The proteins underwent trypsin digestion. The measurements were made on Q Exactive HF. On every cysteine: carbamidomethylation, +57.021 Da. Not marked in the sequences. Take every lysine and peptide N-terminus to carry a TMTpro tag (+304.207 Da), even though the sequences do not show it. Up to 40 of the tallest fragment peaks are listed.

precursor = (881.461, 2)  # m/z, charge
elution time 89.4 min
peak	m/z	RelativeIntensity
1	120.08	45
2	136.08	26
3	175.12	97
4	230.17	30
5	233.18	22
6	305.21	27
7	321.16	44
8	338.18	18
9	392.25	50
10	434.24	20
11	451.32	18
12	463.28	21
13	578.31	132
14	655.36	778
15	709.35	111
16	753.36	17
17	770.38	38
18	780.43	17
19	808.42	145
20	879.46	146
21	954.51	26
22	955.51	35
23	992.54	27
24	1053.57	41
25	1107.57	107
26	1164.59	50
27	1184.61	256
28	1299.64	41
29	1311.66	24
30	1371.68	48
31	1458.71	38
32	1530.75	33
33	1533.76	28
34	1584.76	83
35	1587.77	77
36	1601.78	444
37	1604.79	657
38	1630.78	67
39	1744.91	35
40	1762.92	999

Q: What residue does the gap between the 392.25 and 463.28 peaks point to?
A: Measured gap 71.03 versus residue mass 71.04: a match to alanine (A).

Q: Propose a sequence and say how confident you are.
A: SADMVALDGFLYR, probability 0.99

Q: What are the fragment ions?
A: 175.12 = y1, 338.18 = y2, 655.36 = y5, 770.38 = y6, 954.51 = y8, 1053.57 = y9, 1184.61 = y10, 1299.64 = y11, 392.25 = b1, 463.28 = b2, 578.31 = b3, 709.35 = b4, 808.42 = b5, 879.46 = b6, 992.54 = b7, 1107.57 = b8, 1164.59 = b9, 1311.66 = b10, 321.16 = y2-NH3, 434.24 = y3-NH3, 753.36 = y6-NH3, 780.43 = a5, 120.08 = imm F, 136.08 = imm Y, 305.21 = whole tag

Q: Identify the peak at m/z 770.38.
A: The peak at m/z 770.38 is y6: the last 6 residues (DGFLYR), charge 1+.

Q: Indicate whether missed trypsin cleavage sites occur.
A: No site was missed.

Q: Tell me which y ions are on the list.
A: y1, y2, y5, y6, y8, y9, y10 and y11.

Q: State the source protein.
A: Kelch repeat and BTB domain containing 11 (Kbtbd11, D4A5J1), residues 498 to 510.